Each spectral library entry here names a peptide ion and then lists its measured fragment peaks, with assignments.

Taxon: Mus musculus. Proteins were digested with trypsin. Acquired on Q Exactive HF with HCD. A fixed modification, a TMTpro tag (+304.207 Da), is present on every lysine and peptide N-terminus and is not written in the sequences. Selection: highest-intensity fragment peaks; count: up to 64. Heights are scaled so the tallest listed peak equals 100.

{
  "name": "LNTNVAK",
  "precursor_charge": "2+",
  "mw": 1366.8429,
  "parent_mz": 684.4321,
  "peaks": [[110.0722, 2], [175.1199, 2], [216.0988, 6, "internal NT"], [230.1711, 18], [232.1778, 8], [233.1813, 17], [233.1877, 4], [302.8216, 2], [303.2002, 6], [304.1747, 2], [305.2150, 24, "whole tag"], [306.1691, 5], [311.1854, 11], [313.1923, 6], [314.2082, 13], [316.2026, 12], [316.2150, 7], [318.2096, 4], [321.2104, 100], [336.2213, 2], [388.2897, 7], [390.3048, 17, "a1"], [406.2641, 2], [418.2999, 28, "b1"], [429.2109, 2, "internal NTNV"], [451.3214, 34, "y1"], [476.2821, 4], [477.2905, 5], [478.2919, 6], [483.2628, 5], [484.2608, 6], [486.2660, 12], [488.2792, 16], [491.2937, 4], [501.2744, 4], [504.2769, 6], [504.3499, 4, "a2"], [506.2903, 10], [519.3485, 2], [522.3597, 39, "y2"], [532.3444, 25, "b2"], [621.4296, 14, "y3"], [632.4320, 2], [633.3926, 12, "b3"], [675.9200, 6, "prec-17^2+"], [678.3594, 2], [719.4422, 5, "a4"], [735.4730, 14, "y4"], [747.4365, 42, "b4"], [818.5110, 13, "y5-18"], [836.5181, 12, "y5"], [846.5052, 29, "b5"], [917.5426, 15, "b6"], [935.5526, 3], [950.5652, 19, "y6"], [1063.6478, 6], [1135.6832, 5], [1188.7068, 6], [1189.7031, 11], [1192.7080, 2], [1205.7271, 7], [1206.7219, 32], [1207.7214, 42], [1212.7397, 14]]
}
Confidence: 99%